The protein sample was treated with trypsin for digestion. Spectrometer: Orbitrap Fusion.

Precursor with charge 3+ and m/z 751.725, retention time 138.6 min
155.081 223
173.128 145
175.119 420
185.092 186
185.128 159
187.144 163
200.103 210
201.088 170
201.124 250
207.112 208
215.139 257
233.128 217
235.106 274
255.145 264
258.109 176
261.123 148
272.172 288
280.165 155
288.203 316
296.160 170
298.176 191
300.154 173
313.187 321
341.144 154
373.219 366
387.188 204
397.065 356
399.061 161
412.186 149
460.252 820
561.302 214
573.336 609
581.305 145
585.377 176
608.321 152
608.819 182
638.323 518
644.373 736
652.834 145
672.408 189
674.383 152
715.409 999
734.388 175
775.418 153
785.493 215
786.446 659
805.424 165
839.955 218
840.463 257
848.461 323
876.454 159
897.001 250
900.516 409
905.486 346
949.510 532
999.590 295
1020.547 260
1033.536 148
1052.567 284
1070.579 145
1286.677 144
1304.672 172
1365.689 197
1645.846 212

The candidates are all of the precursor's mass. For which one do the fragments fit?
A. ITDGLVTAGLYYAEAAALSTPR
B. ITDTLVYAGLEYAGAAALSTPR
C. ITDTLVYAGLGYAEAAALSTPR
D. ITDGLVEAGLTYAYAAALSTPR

Answer: D, ITDGLVEAGLTYAYAAALSTPR.

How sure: 90%
Fragment annotation: int(LS-CO) (173.128), y1 (175.119), int(AL) (185.128), a2 (187.144), int(EA) (201.088), int(LS) (201.124), int(YA-CO) (207.112), b2 (215.139), int(YA) (235.106), y2-NH3 (255.145), int(EAG) (258.109), y2 (272.172), int(VEA) (300.154), y3 (373.219), b4 (387.188), y4 (460.252), y5 (573.336), y6 (644.373), y7 (715.409), y8 (786.446), y9 (949.510), y10 (1020.547), b11-H2O (1052.567), b11 (1070.579), b13 (1304.672)